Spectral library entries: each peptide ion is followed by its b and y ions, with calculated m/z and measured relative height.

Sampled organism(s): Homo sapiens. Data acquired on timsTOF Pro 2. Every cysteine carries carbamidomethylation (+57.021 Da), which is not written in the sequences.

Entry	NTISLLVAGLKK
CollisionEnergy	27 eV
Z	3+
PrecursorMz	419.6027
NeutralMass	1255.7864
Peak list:
<275.208, 0.047> = y2
<329.182, 1.000> = b3
<364.755, 0.878> = y7++
<445.313, 0.761> = y4
<464.813, 0.751> = y9++
<516.350, 0.164> = y5
<615.419, 0.554> = y6
<728.503, 0.742> = y7
<841.587, 0.235> = y8
<928.619, 0.427> = y9
END

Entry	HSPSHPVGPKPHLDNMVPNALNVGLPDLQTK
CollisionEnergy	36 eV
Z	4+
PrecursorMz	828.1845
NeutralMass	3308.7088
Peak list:
<225.098, 1.000> = b2
<546.242, 0.640> = b5
<701.383, 0.826> = y6
<742.363, 0.435> = b7
<871.488, 0.721> = y8
<915.957, 0.770> = b17++
<970.557, 0.795> = y9
<1057.023, 0.845> = b20++
<1084.600, 0.609> = y10
<1197.684, 0.534> = y11
END

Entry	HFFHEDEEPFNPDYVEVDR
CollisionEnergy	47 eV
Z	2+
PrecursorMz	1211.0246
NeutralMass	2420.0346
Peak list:
<285.135, 0.921> = b2
<432.203, 0.929> = b3
<698.305, 0.323> = b5
<992.468, 0.551> = y8
<1071.417, 1.000> = b8
END

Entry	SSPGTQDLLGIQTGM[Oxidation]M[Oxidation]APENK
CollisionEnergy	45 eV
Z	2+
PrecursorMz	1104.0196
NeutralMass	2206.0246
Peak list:
<487.251, 1.000> = y4
<558.252, 0.408> = b6
<558.288, 0.250> = y5
<673.279, 0.355> = b7
<786.363, 0.290> = b8
<899.447, 0.662> = b9
<909.380, 0.447> = y8
<956.468, 0.548> = b10
<1069.552, 0.360> = b11
<1138.487, 0.750> = y10
<1308.592, 0.447> = y12
<1355.680, 0.184> = b14
END